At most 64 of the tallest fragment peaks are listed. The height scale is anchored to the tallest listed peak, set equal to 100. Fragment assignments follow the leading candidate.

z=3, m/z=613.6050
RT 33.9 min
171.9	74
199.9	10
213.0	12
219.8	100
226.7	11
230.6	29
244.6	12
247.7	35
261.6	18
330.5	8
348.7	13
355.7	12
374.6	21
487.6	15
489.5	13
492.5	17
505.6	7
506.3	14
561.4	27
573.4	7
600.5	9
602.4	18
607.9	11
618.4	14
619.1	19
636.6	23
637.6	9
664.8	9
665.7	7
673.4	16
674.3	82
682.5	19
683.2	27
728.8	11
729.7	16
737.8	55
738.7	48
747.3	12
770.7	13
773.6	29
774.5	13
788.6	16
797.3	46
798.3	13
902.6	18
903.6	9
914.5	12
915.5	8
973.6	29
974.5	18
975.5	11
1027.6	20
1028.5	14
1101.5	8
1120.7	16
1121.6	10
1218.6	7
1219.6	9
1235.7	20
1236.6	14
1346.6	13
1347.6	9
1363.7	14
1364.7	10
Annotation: y9+++ or y3+ 374.6, y8++ 487.6, y4+ 489.5, b10++ 602.4, parent-H2O+++ 607.9, y10++ or y5-H2O+ 618.4, y5+ 636.6, y5+ isotope 637.6, y11++ 682.5, y6+ 773.6, y6+ isotope 774.5, y13++ 797.3, y7+ 902.6, y7+ isotope 903.6, y8+ 973.6, y8+ isotope 974.5, y9+ 1120.7, y9+ isotope 1121.6, y10-NH3+ 1218.6, y10+ 1235.7, y10+ isotope 1236.6, y11+ 1363.7, y11+ isotope 1364.7
Proposed sequence: DMTQQDFAEHFDLNK (near certain)
PTMs: none
Elemental formula: C79H115N21O28S
Theoretical neutral mass: 1837.7941 Da
Precursor error: -0.5 ppm
Intensity explained: 31%
Bond coverage: 9 of 14
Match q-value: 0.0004
Measured neutral mass: 1837.793 Da

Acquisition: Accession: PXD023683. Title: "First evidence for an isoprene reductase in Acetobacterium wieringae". An anaerobic enrichment culture dominated by Acetobacterium wieringae (with a minor Comamonas sp.) was grown on H2/bicarbonate with or without isoprene to find proteins involved in isoprene reduction to methylbutene. Label-free comparative metaproteomics of replicate cultures from both conditions was combined with metagenome-assembled genomes. Digestion enzyme: trypsin. Spectra were acquired by HCD fragmentation; the instrument was Orbitrap Fusion Lumos. MS2 resolution: low (0.5 m/z tolerance).